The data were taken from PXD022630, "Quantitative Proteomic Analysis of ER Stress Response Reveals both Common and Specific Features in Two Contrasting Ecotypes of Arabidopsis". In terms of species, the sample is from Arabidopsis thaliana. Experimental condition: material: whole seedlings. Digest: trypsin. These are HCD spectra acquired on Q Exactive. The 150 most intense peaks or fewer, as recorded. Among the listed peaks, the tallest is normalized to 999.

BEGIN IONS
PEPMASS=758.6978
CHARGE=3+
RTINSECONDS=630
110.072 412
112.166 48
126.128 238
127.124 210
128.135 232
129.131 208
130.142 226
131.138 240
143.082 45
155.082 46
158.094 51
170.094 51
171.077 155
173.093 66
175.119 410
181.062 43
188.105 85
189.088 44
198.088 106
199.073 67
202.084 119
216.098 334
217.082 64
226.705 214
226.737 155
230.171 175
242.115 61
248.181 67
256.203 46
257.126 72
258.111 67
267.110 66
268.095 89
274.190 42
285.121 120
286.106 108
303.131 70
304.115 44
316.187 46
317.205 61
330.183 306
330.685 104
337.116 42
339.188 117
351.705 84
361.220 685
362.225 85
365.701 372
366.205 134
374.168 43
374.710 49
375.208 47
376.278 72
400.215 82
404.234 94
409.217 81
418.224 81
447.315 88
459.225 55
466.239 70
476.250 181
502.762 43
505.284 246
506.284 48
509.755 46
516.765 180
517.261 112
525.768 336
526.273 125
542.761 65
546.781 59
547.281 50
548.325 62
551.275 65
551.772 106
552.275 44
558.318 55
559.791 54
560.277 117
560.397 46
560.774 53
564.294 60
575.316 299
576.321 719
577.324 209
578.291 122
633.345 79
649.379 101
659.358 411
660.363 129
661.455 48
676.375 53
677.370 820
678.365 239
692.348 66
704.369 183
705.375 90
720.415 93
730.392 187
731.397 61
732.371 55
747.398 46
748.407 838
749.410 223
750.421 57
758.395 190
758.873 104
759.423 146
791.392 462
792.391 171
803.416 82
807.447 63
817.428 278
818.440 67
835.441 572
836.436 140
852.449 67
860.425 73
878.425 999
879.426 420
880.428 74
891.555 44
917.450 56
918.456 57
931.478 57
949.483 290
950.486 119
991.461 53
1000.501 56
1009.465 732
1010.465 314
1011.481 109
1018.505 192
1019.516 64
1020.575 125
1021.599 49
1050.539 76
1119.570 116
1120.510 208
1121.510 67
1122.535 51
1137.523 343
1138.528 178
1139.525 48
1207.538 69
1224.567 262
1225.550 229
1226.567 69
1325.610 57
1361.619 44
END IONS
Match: [+229.1629]-SSTATASNTSQMSSEVDSVR (0.90)
Precursor mass error: +3.1 ppm | Explained intensity: 66% | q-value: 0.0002 | Neutral mass: 2273.072 Da | Residues whose order the peaks leave open: S10-Q11
Identified fragments: 126.128 (reporter) | 127.124 (reporter) | 128.135 (reporter) | 129.131 (reporter) | 130.142 (reporter) | 131.138 (reporter) | 155.082 (int. TA-18) | 158.094 (y(1)-17) | 171.077 (int. ST-18) | 173.093 (int. TA) | 175.119 (y(1)) | 188.105 (int. NT-28) | 189.088 (int. ST) | 198.088 (int. NT-18) | 199.073 (int. SE-18) | 202.084 (int. SN) | 216.098 (int. NT) | 217.082 (int. SE) | 230.171 (intact tag) | 274.190 (y(2)) | 285.121 (int. SNT-18) | 286.106 (int. SSE-18) | 303.131 (int. SNT) | 304.115 (int. SSE) | 317.205 (b(1)) | 361.220 (y(3)) | 362.225 (y(3) iso1) | 374.168 (int. TASN) | 404.234 (b(2)) | 459.225 (y(4)-17) | 476.250 (y(4)) | 505.284 (b(3)) | 506.284 (b(3) iso1) | 548.325 (a(4)) | 558.318 (b(4)-18) | 575.316 (y(5)) | 576.321 (b(4)) | 577.324 (b(4) iso1) | 649.379 (a(5)) | 659.358 (b(5)-18) | 660.363 (b(5)-18 iso1) | 677.370 (b(5)) | 678.365 (b(5) iso1) | 704.369 (y(6)) | 705.375 (y(6) iso1) | 720.415 (a(6)) | 730.392 (b(6)-18) | 731.397 (b(6)-18 iso1) | 748.407 (b(6)) | 749.410 (b(6) iso1) | 750.421 (b(6) iso2) | 791.392 (y(7)) | 792.391 (y(7) iso1) | 807.447 (a(7)) | 817.428 (b(7)-18) | 818.440 (b(7)-18 iso1) | 835.441 (b(7)) | 836.436 (b(7) iso1) | 860.425 (y(8)-18) | 878.425 (y(8)) | 879.426 (y(8) iso1) | 880.428 (y(8) iso2) | 931.478 (b(8)-18) | 949.483 (b(8)) | 950.486 (b(8) iso1) | 991.461 (y(9)-18) | 1009.465 (y(9)) | 1010.465 (y(9) iso1) | 1011.481 (y(9) iso2) | 1050.539 (b(9)) | 1207.538 (y(11)-17) | 1224.567 (y(11)) | 1325.610 (y(12))